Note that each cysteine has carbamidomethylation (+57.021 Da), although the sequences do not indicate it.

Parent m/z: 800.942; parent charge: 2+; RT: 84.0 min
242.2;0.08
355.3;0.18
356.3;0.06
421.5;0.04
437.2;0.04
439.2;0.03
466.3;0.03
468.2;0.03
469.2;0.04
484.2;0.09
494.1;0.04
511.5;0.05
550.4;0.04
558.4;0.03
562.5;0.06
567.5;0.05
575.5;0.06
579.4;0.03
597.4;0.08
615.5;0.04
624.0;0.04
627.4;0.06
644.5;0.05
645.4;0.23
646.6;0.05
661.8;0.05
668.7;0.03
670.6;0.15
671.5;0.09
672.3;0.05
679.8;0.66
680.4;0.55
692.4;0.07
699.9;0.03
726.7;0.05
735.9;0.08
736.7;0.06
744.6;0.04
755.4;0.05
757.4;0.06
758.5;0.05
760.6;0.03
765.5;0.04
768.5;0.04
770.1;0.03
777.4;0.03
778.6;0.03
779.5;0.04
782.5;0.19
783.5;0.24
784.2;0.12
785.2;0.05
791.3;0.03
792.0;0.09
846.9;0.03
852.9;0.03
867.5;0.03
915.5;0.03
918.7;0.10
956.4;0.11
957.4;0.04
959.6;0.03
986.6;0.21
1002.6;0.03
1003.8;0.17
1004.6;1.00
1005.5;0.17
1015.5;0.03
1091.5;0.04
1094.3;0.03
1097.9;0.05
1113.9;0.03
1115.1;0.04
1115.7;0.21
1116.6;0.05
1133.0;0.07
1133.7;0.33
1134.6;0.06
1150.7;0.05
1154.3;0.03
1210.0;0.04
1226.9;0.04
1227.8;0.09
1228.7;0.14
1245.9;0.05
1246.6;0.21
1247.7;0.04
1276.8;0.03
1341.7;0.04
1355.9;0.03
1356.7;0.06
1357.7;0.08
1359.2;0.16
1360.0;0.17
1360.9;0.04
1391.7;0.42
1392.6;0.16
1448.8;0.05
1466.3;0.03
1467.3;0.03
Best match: LQLLEPFDK[Label:13C(6)]WDGK[Label:13C(6)] (0.99)
Mods: a heavy SILAC label on K9 and a heavy SILAC label on K13
Formula: C63[13C]12H113N17O21
Calculated mass: 1599.8700 Da
Share of listed intensity explained: 52%
Protein's organism: Mus musculus
Precursor neutral mass: 1599.869 Da
Peak assignments: 242.2 -> b2; 355.3 -> b3; 356.3 -> b3 iso1; 511.5 -> y4; 579.4 -> b5-18; 597.4 -> b5; 627.4 -> y5-18; 645.4 -> y5; 680.4 -> y11^2; 760.6 -> y6; 792.0 -> prec-18^2; 956.4 -> b8; 957.4 -> b8 iso1; 986.6 -> y8-18; 1004.6 -> y8; 1005.5 -> y8 iso1; 1115.7 -> y9-18; 1133.7 -> y9; 1134.6 -> y9 iso1; 1228.7 -> y10-18; 1246.6 -> y10; 1247.7 -> y10 iso1; 1276.8 -> b10; 1341.7 -> y11-18; 1360.0 -> y11; 1360.9 -> y11 iso1; 1391.7 -> b11; 1392.6 -> b11 iso1; 1448.8 -> b12

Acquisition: organism=Mus musculus. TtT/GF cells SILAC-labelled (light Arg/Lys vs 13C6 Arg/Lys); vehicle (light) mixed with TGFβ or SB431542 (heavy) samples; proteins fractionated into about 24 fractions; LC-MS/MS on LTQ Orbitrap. Recorded for this sample: strain: TtT/GF; material: cultured cells; silac mix: vehicle (light) and TGFβ (heavy); fraction: fraction 5. Digestion of the proteins employed trypsin. For these measurements the instrument was LTQ Orbitrap. Fragment masses are of low resolution, good to about 0.5 m/z.